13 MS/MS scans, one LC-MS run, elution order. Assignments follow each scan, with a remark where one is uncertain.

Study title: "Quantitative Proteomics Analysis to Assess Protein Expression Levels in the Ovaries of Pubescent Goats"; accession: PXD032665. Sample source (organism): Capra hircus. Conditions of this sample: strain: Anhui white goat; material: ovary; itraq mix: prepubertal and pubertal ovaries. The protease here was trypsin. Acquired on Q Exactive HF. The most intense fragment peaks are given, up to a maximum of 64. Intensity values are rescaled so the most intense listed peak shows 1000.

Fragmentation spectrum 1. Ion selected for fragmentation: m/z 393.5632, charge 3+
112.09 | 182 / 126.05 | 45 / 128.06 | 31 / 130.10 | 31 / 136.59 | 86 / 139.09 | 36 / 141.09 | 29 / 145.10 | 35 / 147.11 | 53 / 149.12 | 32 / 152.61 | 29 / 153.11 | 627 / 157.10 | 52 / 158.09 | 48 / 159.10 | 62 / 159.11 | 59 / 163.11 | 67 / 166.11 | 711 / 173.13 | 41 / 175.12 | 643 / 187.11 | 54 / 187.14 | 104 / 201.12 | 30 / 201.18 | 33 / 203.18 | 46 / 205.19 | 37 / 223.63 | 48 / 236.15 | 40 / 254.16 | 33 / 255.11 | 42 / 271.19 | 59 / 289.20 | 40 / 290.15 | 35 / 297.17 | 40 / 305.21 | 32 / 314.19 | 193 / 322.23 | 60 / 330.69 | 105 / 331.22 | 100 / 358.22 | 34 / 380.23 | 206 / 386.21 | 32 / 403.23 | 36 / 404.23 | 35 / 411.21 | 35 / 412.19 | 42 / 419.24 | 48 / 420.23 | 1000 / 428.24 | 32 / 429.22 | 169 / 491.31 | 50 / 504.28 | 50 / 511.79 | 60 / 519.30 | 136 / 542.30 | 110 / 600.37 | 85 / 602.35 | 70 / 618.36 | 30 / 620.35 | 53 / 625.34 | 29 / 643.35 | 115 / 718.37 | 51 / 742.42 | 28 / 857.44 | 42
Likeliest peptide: (+304.21)-DVTIDRR
Reliability: 99%
Could also be: none
PTMs: an iTRAQ 8-plex tag on the N-terminus
Error: -3.7 ppm
Matched intensity: 61%
Measured neutral mass: 1177.668 Da
Assignments:
112.09,imm R-NH3
158.09,y1-NH3+
166.11,y2++
173.13,internal-VT-CO
175.12,y1+
201.12,internal-VT
223.63,y3++
305.21,whole tag
314.19,y2-NH3+
330.69,y5++
331.22,y2+
380.23,y6++
420.23,b1+
428.24,y3-H2O+
429.22,y3-NH3+
519.30,b2+
542.30,y4-NH3+
602.35,b3-H2O+
620.35,b3+
643.35,y5-NH3+
742.42,y6-NH3+

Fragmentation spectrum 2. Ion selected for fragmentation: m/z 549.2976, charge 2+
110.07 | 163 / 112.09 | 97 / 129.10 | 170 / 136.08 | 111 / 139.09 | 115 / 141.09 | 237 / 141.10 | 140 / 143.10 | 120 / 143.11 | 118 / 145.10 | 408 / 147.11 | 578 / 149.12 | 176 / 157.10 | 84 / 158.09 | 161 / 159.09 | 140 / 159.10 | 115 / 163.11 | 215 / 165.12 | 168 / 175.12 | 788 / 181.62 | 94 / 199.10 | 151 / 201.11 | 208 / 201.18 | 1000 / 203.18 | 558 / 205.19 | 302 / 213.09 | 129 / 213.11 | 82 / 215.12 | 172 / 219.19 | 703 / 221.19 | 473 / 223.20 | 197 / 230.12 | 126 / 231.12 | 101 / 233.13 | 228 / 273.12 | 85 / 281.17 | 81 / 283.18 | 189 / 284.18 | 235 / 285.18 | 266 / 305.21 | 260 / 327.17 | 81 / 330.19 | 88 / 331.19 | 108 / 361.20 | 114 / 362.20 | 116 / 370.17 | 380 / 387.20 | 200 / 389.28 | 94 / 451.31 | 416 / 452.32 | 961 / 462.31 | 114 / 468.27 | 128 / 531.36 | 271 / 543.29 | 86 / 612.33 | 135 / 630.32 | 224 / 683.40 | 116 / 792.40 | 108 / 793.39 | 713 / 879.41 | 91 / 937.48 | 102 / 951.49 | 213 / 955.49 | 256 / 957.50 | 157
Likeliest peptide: (+304.21)-YSGVPDR
Reliability: 95%
Could also be: none
PTMs: an iTRAQ 8-plex tag on the N-terminus
Error: -1.2 ppm
Matched intensity: 18%
Measured neutral mass: 1096.581 Da
Assignments:
112.09,imm R-NH3
136.08,imm Y
158.09,y1-NH3+
175.12,y1+
273.12,y2-NH3+
305.21,whole tag
370.17,y3-NH3+
387.20,y3+
468.27,b1+
543.29,y5+
612.33,b3+
630.32,y6+

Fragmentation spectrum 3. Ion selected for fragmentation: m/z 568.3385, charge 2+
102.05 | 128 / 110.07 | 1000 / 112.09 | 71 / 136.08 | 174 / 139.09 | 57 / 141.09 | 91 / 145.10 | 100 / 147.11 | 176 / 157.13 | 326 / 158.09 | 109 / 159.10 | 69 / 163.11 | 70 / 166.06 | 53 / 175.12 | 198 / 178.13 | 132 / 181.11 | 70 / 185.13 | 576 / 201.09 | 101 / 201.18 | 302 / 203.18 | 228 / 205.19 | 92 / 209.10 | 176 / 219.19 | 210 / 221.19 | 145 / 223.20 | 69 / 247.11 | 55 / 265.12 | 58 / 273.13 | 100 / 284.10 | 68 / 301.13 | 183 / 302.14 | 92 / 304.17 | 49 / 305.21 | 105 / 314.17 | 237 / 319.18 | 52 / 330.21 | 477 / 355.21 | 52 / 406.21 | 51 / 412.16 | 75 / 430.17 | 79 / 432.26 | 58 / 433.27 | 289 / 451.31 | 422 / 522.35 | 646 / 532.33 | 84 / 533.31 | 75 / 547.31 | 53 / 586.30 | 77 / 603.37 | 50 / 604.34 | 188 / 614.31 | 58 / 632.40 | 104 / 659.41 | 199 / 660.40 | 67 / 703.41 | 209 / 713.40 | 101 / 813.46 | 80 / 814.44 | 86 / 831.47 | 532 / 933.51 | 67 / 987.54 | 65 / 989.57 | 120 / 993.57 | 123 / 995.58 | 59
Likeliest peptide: (+304.21)-QVATLSGR
Reliability: 90%
Could also be: none
PTMs: an iTRAQ 8-plex tag on the N-terminus
Error: -3.5 ppm
Matched intensity: 14%
Measured neutral mass: 1134.662 Da
Assignments:
112.09,imm R-NH3
158.09,y1-NH3+
175.12,y1+
302.14,y3-NH3+
319.18,y3+
432.26,y4+
433.27,b1+
532.33,b2+
533.31,y5+
603.37,b3+
604.34,y6+
703.41,y7+

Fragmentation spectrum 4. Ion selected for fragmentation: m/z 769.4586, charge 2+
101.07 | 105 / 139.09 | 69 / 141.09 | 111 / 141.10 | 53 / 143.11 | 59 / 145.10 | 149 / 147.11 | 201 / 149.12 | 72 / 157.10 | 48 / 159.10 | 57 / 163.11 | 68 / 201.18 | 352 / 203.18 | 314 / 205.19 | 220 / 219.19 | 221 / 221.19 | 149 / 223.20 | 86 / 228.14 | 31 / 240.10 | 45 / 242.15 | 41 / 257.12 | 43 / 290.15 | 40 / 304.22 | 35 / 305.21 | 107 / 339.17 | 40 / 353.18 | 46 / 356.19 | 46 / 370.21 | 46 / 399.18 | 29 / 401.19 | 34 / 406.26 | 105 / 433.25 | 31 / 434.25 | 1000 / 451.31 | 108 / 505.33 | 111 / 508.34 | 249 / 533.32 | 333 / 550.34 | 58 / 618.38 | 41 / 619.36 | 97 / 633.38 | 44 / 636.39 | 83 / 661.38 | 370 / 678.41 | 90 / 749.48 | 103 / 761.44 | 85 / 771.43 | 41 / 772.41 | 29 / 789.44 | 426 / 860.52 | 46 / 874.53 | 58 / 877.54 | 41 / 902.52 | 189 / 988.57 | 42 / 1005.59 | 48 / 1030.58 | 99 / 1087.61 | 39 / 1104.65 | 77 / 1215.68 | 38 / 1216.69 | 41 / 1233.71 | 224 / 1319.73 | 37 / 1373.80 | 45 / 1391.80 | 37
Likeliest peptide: (+304.21)-EVQQLQGK(+304.21)
Reliability: 99%
Could also be: none
PTMs: an iTRAQ 8-plex tag on the N-terminus and an iTRAQ 8-plex tag on K8
Error: -3.8 ppm
Matched intensity: 57%
From protein: Ribosome-binding protein 1 (RRBP1, A0A452FQ35)
Measured neutral mass: 1536.903 Da
Assignments:
101.07,imm Q
242.15,internal-QL
257.12,internal-QQ
305.21,whole tag
356.19,internal-VQQ
406.26,a1+
434.25,b1+
451.31,y1+
505.33,a2+
508.34,y2+
533.32,b2+
618.38,y3-H2O+
619.36,y3-NH3+
633.38,a3+
636.39,y3+
661.38,b3+
749.48,y4+
761.44,a4+
771.43,b4-H2O+
772.41,b4-NH3+
789.44,b4+
860.52,y5-NH3+
874.53,a5+
877.54,y5+
902.52,b5+
988.57,y6-NH3+
1005.59,y6+
1030.58,b6+
1087.61,b7+
1104.65,y7+

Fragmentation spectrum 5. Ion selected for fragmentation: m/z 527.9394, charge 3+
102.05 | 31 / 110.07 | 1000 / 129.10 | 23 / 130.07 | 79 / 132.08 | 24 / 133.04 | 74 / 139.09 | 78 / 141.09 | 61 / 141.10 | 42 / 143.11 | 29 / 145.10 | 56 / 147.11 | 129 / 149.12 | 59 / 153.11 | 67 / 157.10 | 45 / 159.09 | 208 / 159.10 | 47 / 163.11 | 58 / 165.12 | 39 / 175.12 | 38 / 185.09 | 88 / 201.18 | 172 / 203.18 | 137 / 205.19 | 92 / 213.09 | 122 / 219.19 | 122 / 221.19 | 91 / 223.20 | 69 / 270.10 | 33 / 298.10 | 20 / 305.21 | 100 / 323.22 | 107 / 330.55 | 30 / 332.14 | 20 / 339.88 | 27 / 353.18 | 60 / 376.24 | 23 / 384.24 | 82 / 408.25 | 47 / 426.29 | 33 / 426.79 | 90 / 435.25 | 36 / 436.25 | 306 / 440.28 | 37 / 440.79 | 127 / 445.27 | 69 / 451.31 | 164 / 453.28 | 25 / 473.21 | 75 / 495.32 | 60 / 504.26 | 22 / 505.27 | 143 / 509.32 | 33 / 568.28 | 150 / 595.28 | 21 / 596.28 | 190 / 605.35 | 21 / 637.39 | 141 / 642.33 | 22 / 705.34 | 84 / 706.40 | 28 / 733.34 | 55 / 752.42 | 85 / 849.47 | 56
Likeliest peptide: (+304.21)-MC(+57.02)HPDWK(+304.21)
Reliability: 99%
Could also be: none
PTMs: an iTRAQ 8-plex tag on the N-terminus, carbamidomethylation on C2 and an iTRAQ 8-plex tag on K7
Error: -5.6 ppm
Matched intensity: 52%
Measured neutral mass: 1580.796 Da
Assignments:
110.07,imm H
133.04,imm C(cam)
159.09,imm W
185.09,internal-PD-CO
213.09,internal-PD
305.21,whole tag
408.25,a1+
436.25,b1+
451.31,y1+
473.21,b5++
568.28,a2+
596.28,b2+
637.39,y2+
705.34,a3+
733.34,b3+
752.42,y3+
849.47,y4+

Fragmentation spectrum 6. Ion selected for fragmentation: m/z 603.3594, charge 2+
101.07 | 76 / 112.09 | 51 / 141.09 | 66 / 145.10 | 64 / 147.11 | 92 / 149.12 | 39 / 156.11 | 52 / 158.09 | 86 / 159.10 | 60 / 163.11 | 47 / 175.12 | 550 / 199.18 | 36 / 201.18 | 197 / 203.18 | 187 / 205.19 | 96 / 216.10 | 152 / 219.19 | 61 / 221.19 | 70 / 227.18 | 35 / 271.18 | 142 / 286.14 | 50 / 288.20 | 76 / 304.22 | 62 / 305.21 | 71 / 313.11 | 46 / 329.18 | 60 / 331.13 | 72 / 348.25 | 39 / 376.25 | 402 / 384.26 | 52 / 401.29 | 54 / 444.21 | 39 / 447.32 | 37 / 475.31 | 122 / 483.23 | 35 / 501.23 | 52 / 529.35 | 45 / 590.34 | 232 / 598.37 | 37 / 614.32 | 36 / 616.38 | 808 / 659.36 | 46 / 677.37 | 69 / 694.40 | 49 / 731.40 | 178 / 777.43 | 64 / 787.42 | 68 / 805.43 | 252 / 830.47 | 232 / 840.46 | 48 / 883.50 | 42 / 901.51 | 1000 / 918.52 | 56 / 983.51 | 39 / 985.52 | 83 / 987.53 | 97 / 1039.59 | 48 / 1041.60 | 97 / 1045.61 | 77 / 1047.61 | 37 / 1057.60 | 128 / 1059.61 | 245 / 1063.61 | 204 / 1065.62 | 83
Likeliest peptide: (+304.21)-AVDSQILR
Reliability: 99%
Could also be: none
PTMs: an iTRAQ 8-plex tag on the N-terminus
Error: -3.3 ppm
Matched intensity: 66%
From protein: 60S ribosomal protein L6 (RPL6, A0A452EP46)
Measured neutral mass: 1204.704 Da
Assignments:
101.07,imm Q
112.09,imm R-NH3
158.09,y1-NH3+
175.12,y1+
199.18,internal-IL-CO
216.10,internal-SQ
227.18,internal-IL
271.18,y2-NH3+
288.20,y2+
313.11,internal-DSQ-H2O
329.18,internal-SQI
331.13,internal-DSQ
348.25,a1+
376.25,b1+
384.26,y3-NH3+
401.29,y3+
444.21,internal-DSQI
447.32,a2+
475.31,b2+
529.35,y4+
590.34,b3+
598.37,y5-H2O+
616.38,y5+
659.36,b4-H2O+
677.37,b4+
731.40,y6+
787.42,b5-H2O+
805.43,b5+
830.47,y7+
901.51,b6-NH3+
918.52,b6+

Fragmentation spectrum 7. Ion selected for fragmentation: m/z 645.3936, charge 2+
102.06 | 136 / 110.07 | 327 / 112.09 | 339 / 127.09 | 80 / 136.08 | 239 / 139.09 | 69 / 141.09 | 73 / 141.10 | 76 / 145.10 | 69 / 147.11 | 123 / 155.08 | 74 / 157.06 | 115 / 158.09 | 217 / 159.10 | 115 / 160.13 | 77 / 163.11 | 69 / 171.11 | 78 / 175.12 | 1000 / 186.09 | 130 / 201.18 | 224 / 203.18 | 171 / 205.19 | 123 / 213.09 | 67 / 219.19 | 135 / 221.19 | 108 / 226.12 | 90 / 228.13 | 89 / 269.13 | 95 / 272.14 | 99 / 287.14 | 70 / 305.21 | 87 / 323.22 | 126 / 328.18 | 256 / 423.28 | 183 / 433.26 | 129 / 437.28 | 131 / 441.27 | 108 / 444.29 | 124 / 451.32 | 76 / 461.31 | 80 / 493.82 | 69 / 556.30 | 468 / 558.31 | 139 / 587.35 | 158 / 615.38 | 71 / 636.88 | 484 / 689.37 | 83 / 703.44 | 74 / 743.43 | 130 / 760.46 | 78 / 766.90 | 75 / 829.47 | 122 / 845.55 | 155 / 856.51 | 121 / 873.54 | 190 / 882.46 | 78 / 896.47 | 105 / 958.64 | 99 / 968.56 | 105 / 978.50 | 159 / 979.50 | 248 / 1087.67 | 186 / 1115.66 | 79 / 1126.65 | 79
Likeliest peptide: (+304.21)-RIEGLIER
Reliability: 95%
Could also be: none
PTMs: an iTRAQ 8-plex tag on the N-terminus
Error: -3.4 ppm
Matched intensity: 39%
Measured neutral mass: 1288.773 Da
Assignments:
102.06,imm E
112.09,imm R-NH3
158.09,y1-NH3+
175.12,y1+
287.14,y2-NH3+
305.21,whole tag
437.28,b5++
461.31,b1+
493.82,b6++
587.35,y5+
636.88,parent-NH3++
703.44,b3+
743.43,b4-NH3+
760.46,b4+
829.47,y7+
856.51,b5-NH3+
873.54,b5+
1087.67,a7+
1115.66,b7+

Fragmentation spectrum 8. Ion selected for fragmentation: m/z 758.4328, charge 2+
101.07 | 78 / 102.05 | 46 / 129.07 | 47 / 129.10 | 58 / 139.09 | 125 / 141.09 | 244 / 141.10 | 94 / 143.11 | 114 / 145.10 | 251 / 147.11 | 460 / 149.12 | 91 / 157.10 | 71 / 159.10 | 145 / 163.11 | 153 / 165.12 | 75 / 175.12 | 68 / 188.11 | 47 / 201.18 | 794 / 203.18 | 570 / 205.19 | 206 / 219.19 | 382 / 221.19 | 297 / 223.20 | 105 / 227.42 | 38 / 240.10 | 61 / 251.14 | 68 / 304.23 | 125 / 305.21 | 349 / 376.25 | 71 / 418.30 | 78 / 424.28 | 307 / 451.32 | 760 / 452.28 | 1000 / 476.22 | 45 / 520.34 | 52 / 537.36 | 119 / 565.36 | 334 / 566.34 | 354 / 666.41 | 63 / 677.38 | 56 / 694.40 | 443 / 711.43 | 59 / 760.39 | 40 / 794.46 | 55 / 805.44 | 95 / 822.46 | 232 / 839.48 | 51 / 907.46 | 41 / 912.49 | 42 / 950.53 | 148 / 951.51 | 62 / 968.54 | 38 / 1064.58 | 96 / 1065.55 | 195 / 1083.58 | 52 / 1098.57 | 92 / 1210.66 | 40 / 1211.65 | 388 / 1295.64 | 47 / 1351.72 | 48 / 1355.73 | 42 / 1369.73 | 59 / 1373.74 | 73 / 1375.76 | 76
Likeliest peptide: (+304.21)-FLQEDQK(+304.21)
Reliability: 40%
Could also be: (+304.21)-LFQEENK(+304.21), probability 10%
More than one peptide fits the precursor and some of the fragments.
Measured neutral mass: 1514.851 Da
Assignments for the first candidate:
101.07,imm Q
102.05,imm E
305.21,whole tag
424.28,a1+
451.32,y1+
452.28,b1+
537.36,a2+
565.36,b2+
677.38,y3-NH3+
694.40,y3+
794.46,a4+
805.44,b4-NH3+
822.46,b4+
951.51,y5+
1064.58,y6+
1065.55,b6+

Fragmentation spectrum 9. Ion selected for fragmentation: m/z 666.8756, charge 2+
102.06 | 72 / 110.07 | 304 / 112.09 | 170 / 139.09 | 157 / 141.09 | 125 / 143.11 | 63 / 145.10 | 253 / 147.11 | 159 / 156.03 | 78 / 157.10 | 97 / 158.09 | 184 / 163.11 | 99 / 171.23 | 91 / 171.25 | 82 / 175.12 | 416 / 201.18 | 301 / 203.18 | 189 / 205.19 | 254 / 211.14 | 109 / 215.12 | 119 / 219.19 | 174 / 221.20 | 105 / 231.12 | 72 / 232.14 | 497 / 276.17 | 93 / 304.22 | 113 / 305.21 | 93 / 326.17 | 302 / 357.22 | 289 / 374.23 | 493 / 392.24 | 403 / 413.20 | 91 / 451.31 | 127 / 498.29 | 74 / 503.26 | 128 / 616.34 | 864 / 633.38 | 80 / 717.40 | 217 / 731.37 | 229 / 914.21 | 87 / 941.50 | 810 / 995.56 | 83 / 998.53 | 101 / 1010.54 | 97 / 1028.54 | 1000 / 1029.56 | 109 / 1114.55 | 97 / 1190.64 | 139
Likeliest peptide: (+304.21)-SPLDLAAEGR
Reliability: 99%
Could also be: none
PTMs: an iTRAQ 8-plex tag on the N-terminus
Error: +1.1 ppm
Matched intensity: 44%
Measured neutral mass: 1331.737 Da
Assignments:
102.06,imm E
112.09,imm R-NH3
158.09,y1-NH3+
175.12,y1+
215.12,y2-NH3+
232.14,y2+
305.21,whole tag
326.17,internal-PLD
392.24,b1+
503.26,y5+
616.34,y6+
717.40,b4+
731.37,y7+
941.50,y9+

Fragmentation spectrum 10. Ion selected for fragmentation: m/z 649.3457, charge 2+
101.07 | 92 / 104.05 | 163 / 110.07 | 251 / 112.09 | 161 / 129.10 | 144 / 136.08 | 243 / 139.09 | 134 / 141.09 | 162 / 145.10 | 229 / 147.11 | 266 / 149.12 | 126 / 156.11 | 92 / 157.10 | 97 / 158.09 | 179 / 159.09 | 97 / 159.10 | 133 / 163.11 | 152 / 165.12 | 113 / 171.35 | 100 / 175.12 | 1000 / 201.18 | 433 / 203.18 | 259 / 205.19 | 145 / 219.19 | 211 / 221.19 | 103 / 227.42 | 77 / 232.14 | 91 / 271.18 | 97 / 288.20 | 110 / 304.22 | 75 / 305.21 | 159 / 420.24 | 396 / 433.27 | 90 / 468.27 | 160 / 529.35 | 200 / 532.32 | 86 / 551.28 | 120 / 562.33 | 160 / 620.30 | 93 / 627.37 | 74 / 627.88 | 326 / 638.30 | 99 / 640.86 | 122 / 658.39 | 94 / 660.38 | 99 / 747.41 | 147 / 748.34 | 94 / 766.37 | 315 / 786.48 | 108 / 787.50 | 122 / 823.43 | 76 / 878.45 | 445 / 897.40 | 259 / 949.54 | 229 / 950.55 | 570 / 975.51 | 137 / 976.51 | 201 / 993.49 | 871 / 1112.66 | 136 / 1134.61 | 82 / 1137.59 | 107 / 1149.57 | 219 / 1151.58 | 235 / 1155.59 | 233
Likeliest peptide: (+304.21)-DMSQMILR
Reliability: 99%
Could also be: none
PTMs: an iTRAQ 8-plex tag on the N-terminus
Error: -5.3 ppm
Matched intensity: 33%
Measured neutral mass: 1296.677 Da
Assignments:
101.07,imm Q
104.05,imm M
112.09,imm R-NH3
158.09,y1-NH3+
175.12,y1+
271.18,y2-NH3+
288.20,y2+
305.21,whole tag
420.24,b1+
532.32,y4+
551.28,b2+
620.30,b3-H2O+
638.30,b3+
660.38,y5+
747.41,y6+
748.34,b4-H2O+
766.37,b4+
878.45,y7+
897.40,b5+

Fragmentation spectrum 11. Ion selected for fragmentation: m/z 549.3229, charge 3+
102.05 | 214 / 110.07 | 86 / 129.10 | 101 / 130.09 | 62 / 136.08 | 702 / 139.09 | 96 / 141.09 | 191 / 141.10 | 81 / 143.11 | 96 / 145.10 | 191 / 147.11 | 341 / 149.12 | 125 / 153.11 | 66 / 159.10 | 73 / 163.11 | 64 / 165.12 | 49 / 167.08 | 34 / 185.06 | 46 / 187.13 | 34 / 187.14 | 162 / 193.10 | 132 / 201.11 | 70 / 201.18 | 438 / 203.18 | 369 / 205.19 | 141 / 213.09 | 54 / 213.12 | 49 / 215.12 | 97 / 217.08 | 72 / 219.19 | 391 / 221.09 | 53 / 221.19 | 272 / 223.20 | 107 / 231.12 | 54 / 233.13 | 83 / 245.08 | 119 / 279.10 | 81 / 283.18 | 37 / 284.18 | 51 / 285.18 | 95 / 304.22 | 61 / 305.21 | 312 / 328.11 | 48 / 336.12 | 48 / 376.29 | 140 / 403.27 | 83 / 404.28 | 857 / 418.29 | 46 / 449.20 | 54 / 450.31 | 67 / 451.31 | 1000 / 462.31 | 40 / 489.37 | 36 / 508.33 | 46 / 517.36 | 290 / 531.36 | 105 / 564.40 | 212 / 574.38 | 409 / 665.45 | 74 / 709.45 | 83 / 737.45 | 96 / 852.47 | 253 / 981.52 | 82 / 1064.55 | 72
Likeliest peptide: (+304.21)-VLGYDETIK(+304.21)
Reliability: 99%
Could also be: none
PTMs: an iTRAQ 8-plex tag on the N-terminus and an iTRAQ 8-plex tag on K9
Error: -4.8 ppm
Matched intensity: 52%
Measured neutral mass: 1644.947 Da
Assignments:
102.05,imm E
136.08,imm Y
217.08,internal-DE-CO
245.08,internal-DE
279.10,internal-YD
305.21,whole tag
336.12,internal-GYD
376.29,a1+
404.28,b1+
449.20,internal-LGYD
451.31,y1+
489.37,a2+
517.36,b2+
564.40,y2+
574.38,b3+
665.45,y3+
709.45,a4+
737.45,b4+
852.47,b5+
981.52,b6+
1064.55,b7-H2O+

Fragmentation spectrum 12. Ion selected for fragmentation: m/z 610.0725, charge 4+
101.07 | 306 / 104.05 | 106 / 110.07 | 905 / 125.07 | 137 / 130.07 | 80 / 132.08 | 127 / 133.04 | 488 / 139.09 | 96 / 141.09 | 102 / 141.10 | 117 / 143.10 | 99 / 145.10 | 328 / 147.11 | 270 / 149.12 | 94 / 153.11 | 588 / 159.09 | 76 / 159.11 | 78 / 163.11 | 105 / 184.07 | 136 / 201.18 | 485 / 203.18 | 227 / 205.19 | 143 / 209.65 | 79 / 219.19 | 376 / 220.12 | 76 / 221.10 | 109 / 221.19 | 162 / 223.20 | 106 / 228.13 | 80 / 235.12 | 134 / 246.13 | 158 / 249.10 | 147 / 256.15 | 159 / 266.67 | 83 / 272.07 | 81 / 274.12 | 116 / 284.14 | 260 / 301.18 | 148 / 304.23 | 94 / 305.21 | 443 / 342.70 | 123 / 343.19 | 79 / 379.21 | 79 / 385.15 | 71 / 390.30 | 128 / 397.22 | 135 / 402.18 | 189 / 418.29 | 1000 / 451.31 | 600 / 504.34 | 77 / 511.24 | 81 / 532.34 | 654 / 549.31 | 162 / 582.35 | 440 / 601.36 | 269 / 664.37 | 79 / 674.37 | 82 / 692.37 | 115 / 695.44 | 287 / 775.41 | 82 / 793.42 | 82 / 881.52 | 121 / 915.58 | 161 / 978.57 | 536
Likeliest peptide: (+304.21)-LNC(+57.02)TQC(+57.02)LQHPWLMK(+304.21)
Reliability: 99%
Could also be: none
PTMs: an iTRAQ 8-plex tag on the N-terminus, carbamidomethylation on C3, carbamidomethylation on C6 and an iTRAQ 8-plex tag on K14
Error: -3.3 ppm
Matched intensity: 51%
From protein: Myosin light chain kinase, smooth muscle (MYLK, A0A452ET89)
Measured neutral mass: 2436.261 Da
Assignments:
101.07,imm Q
104.05,imm M
110.07,imm H
133.04,imm C(cam)
159.09,imm W
305.21,whole tag
379.21,internal-LQH
390.30,a1+
397.22,internal-PWL
402.18,internal-QC(+57.02)L
418.29,b1+
451.31,y1+
504.34,a2+
532.34,b2+
582.35,y2+
664.37,a3+
692.37,b3+
695.44,y3+
775.41,b4-H2O+
793.42,b4+
881.52,y4+
978.57,y5+

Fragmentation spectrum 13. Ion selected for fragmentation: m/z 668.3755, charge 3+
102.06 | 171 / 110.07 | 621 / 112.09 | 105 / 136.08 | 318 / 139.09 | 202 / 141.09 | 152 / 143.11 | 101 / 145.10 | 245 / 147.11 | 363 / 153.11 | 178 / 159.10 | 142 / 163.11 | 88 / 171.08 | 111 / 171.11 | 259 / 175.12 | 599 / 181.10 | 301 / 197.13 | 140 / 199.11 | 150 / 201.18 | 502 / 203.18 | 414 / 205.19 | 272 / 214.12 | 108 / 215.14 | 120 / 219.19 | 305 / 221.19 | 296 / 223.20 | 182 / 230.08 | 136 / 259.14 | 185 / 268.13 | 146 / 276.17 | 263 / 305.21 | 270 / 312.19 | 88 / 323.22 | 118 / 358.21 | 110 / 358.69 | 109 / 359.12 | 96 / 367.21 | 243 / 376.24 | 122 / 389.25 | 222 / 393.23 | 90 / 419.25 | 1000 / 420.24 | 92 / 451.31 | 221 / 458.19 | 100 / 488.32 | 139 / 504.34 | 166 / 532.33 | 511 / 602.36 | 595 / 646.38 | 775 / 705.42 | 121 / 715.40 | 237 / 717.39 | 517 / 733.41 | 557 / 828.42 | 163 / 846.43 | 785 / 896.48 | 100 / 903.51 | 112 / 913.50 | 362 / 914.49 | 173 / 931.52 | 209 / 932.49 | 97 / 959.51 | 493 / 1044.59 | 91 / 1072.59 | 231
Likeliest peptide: (+304.21)-NLNSPTLLEDNVITR
Reliability: 99%
Could also be: none
PTMs: an iTRAQ 8-plex tag on the N-terminus
Error: +2.2 ppm
Matched intensity: 63%
Measured neutral mass: 2002.105 Da
Assignments:
102.06,imm E
112.09,imm R-NH3
171.11,internal-PT-CO
175.12,y1+
181.10,internal-PT-H2O
197.13,internal-TL-H2O
199.11,internal-PT
214.12,internal-NV
215.14,internal-TL
230.08,internal-DN
259.14,y2-NH3+
276.17,y2+
305.21,whole tag
312.19,internal-PTL
359.12,internal-EDN
389.25,y3+
419.25,b1+
488.32,y4+
504.34,a2+
532.33,b2+
602.36,y5+
646.38,b3+
705.42,a4+
715.40,b4-H2O+
717.39,y6+
733.41,b4+
828.42,y7-H2O+
846.43,y7+
903.51,a6+
913.50,b6-H2O+
914.49,b6-NH3+
931.52,b6+
959.51,y8+
1044.59,b7+
1072.59,y9+